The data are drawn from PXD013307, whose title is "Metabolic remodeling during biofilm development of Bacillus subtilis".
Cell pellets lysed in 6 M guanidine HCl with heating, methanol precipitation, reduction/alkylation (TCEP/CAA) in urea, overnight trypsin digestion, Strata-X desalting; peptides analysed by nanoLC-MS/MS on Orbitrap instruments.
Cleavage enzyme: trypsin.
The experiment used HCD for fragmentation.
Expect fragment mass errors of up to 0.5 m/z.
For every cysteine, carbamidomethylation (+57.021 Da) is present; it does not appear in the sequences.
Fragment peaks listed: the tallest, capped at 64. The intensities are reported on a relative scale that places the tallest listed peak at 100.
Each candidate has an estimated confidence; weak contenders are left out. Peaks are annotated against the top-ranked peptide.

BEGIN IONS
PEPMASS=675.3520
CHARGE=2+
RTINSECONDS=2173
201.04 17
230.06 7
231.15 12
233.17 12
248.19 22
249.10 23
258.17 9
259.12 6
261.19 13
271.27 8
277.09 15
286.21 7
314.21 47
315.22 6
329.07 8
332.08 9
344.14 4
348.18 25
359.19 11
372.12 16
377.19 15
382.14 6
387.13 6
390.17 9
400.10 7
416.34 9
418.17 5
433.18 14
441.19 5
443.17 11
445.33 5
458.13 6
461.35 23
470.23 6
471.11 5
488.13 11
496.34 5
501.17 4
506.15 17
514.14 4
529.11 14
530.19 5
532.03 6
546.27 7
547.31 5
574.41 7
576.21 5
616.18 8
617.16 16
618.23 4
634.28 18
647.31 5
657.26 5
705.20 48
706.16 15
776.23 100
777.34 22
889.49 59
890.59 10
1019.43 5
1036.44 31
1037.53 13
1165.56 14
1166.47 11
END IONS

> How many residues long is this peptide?
12 residues.

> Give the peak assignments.
m/z 248.19: y2 +TK
m/z 377.19: y3 +E
m/z 506.15: y4 +E
m/z 634.28: y5 +Q
m/z 705.20: y6 +A
m/z 776.23: y7 +A
m/z 889.49: y8 +L
m/z 445.33: y8²⁺
m/z 1036.44: y9 +F
m/z 1165.56: y10 +E
m/z 314.21: b3 +LAE
m/z 461.35: b4 +F
m/z 574.41: b5 +L
m/z 230.06: y2-H2O
m/z 231.15: y2-NH3
m/z 359.19: y3-H2O
m/z 488.13: y4-H2O
m/z 616.18: y5-H2O
m/z 1019.43: y9-NH3
m/z 443.17: b4-H2O
m/z 286.21: a3
m/z 433.18: a4
m/z 546.27: a5
m/z 706.16: y6+i
m/z 777.34: y7+i
m/z 890.59: y8+i
m/z 1037.53: y9+i
m/z 1166.47: y10+i

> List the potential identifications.
#1 LAEFLAAQEETK (99%)